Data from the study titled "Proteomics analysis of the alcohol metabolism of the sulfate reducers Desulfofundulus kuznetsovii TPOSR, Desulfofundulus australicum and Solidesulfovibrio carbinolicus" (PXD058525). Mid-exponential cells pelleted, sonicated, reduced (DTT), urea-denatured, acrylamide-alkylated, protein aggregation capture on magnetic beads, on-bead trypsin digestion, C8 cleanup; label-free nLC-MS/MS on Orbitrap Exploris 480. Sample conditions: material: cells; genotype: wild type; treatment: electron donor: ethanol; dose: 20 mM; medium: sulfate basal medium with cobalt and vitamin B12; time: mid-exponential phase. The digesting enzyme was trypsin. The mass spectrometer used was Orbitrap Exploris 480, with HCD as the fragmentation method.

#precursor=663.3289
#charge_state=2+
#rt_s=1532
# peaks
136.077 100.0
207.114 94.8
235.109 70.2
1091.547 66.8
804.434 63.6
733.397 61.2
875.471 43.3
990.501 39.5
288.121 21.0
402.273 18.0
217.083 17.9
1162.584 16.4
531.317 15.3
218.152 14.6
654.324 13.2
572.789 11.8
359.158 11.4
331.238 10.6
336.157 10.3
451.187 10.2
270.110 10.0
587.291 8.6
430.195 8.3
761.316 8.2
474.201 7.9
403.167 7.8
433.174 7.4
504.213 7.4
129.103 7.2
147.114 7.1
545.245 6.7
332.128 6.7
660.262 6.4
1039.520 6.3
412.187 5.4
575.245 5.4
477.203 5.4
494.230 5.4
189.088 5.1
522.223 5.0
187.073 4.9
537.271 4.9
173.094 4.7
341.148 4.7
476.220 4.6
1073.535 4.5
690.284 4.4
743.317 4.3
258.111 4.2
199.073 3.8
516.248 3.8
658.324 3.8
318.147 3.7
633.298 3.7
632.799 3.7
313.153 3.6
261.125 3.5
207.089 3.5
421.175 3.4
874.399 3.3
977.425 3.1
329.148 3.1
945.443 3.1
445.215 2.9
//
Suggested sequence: YATDAAAMEALAK, probability 0.99
Molecular formula: C57H92N14O20S | Monoisotopic mass: 1324.6333 Da | Bond coverage: 11 of 12 | Protein: Electron transfer flavoprotein subunit alpha (C3Y92_01760, A0A4P6HI49)
Fragment ions:
147.11,y1
218.15,y2
331.24,y3
402.27,y4
531.32,y5
733.40,y7
804.43,y8
875.47,y9
990.50,y10
1091.55,y11
1162.58,y12
235.11,b2
336.16,b3
451.19,b4
522.22,b5
129.10,y1-H2O
1073.54,y11-H2O
537.27,y11-H2O^2
572.79,y12-H2O^2
318.15,b3-H2O
433.17,b4-H2O
504.21,b5-H2O
575.25,b6-H2O
207.11,a2
494.23,a5
654.32,parent-H2O^2
173.09,int. AT
187.07,int. DA
189.09,int. TD-CO
199.07,int. TD-H2O
217.08,int. TD
258.11,int. DAA
270.11,int. ATD-H2O
288.12,int. ATD
329.15,int. DAAA
332.13,int. AME
359.16,int. ATDA
403.17,int. AAME
445.22,int. MEAL
136.08,Y immonium